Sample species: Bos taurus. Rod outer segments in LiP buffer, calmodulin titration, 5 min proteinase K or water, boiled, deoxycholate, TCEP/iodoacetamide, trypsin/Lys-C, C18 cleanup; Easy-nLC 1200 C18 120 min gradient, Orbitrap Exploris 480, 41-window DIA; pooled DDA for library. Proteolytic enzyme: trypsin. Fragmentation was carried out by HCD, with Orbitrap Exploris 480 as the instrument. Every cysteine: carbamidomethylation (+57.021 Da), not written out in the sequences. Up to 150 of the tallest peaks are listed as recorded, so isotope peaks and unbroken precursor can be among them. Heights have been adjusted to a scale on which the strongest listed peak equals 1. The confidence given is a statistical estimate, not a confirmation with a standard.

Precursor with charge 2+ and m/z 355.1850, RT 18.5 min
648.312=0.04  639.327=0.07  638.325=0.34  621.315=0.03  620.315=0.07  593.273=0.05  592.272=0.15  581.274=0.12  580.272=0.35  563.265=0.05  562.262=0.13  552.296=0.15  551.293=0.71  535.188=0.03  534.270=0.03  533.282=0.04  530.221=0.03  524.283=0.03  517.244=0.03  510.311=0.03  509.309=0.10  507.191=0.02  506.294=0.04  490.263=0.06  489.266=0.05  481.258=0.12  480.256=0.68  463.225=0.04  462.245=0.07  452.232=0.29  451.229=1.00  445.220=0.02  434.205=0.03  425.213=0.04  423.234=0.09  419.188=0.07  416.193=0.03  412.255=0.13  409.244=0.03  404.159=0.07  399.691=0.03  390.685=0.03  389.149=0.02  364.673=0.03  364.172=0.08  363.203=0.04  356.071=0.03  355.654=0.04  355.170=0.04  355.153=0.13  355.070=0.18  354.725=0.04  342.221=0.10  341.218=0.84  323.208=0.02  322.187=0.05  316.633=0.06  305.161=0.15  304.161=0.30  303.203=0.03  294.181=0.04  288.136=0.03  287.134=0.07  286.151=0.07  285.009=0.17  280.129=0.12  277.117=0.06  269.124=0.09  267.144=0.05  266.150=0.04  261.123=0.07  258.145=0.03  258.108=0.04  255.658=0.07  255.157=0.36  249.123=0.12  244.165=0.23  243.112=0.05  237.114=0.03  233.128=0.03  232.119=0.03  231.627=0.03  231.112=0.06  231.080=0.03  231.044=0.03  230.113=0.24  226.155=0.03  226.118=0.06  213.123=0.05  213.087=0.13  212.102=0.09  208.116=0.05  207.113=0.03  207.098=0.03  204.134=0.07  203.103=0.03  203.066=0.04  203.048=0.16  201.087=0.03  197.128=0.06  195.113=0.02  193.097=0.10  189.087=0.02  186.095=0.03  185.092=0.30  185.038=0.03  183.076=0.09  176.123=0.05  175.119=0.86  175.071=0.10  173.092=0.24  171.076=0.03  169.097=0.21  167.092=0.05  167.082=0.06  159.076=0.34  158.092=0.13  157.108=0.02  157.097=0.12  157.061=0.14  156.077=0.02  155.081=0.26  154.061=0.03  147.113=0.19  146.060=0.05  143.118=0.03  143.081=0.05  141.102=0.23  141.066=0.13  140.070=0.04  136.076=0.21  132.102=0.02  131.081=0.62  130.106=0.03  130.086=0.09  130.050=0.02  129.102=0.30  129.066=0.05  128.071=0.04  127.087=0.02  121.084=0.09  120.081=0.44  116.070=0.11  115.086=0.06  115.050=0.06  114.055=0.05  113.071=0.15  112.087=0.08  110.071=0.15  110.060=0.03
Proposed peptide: ASAGTFR (99%)
Mods: none
Elemental formula: C30H48N10O10
Calculated mass: 708.3555 Da
Mass error: -0.1 ppm
Share of listed intensity explained: 35%
Bonds covered: 6 of 6
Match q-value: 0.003
Organism: Bos taurus
Neutral mass: 708.355 Da
What each peak is: 112.087 = immonium R-17, 120.081 = immonium F, 121.084 = immonium F 13C, 131.081 = a2, 141.066 = b2-18, 157.108 = y1-18, 158.092 = y1-17, 159.076 = b2, 175.119 = y1, 176.123 = y1 13C, 212.102 = b3-18, 230.113 = b3, 231.627 = y4-18(2+), 232.119 = y4-17(2+), 267.144 = y5-18(2+), 269.124 = b4-18, 287.134 = b4, 288.136 = b4 13C, 305.161 = y2-17, 322.187 = y2, 423.234 = y3, 462.245 = y4-18, 463.225 = y4-17, 480.256 = y4, 481.258 = y4 13C, 517.244 = b6-18, 533.282 = y5-18, 534.270 = y5-17, 551.293 = y5, 552.296 = y5 13C, 620.315 = y6-18, 621.315 = y6-18 13C, 638.325 = y6, 639.327 = y6 13C